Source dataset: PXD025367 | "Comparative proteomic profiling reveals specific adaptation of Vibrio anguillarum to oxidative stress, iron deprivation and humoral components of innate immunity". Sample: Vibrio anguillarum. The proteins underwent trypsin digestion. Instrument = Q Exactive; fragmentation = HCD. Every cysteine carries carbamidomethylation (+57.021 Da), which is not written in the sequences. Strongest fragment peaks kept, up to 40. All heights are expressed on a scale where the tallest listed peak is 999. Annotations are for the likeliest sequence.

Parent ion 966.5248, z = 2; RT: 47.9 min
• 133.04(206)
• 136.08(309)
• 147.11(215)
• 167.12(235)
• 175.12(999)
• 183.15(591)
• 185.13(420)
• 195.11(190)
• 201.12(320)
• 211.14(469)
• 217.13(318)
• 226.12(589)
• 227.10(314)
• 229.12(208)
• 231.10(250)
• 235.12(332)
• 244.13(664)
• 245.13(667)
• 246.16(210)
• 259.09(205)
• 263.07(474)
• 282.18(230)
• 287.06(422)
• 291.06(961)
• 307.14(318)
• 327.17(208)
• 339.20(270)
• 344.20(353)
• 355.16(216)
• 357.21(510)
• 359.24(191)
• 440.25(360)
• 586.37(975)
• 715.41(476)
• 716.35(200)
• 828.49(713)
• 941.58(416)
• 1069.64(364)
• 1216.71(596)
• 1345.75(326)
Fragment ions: y1+ at 175.12, y2+ at 246.16, y3+ at 359.24, y6+ at 586.37, y7+ at 715.41, y8+ at 828.49, y9+ at 941.58, y10+ at 1069.64, y11+ at 1216.71, y12+ at 1345.75, b2+ at 244.13, b3+ at 357.21, b6+ at 716.35, b2-H2O+ at 226.12, b2-NH3+ at 227.10, b3-H2O+ at 339.20, b4-H2O+ at 440.25, int. LA at 185.13, int. DL-CO at 201.12, int. DL at 229.12, int. TE at 231.10, int. EE at 259.09
Likeliest peptide: KDLTEEFQILEGGLLAR
Conf.: near certain
Alternative assignments: none in contention
Modifications: none
Precursor error: -0.7 ppm
Share of listed intensity explained: 59%
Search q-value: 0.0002
From protein: DNA-directed RNA polymerase subunit beta (rpoB, A0A1Q1L9C9)
Residues: 958-974
Neutral mass: 1931.035 Da
Order taken from the database: K1-D2, T4-E5, G12-L14